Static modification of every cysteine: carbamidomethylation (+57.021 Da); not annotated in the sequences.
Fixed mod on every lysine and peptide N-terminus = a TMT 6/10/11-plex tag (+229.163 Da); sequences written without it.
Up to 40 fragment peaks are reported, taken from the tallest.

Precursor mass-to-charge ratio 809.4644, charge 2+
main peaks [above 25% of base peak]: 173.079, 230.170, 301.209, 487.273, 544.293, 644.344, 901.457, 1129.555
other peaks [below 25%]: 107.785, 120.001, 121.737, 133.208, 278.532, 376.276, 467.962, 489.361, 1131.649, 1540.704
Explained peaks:
- 376.276: y1
- 489.361: y2
- 1131.649: y8
- 301.209: b1
- 487.273: b3
- 544.293: b4
- 901.457: b7
- 1129.555: b9
- 230.170: whole tag
Putative peptide: AADGQTQVEIK
Match confidence: 99%
Modified residues: only the fixed ones
Intensity explained: 65%
Backbone bonds with an ion: 6 of 10
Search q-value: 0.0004
Source protein: Stress-70 protein, mitochondrial (HSPA9, P38646)
Residues: 475-485
Observed mass: 1616.914 Da
Specificity: one end was not made by the enzyme
Stretches of unproven order: A2-D3, Q5-Q7, V8-E9

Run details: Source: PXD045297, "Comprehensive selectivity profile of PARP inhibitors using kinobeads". Taxon: Homo sapiens. Sample conditions: material: lysate mix of HEK293, K-562, HepG2 cells and placenta; method: kinobeads pull-down, TMT labelled. The protein sample was treated with trypsin for digestion.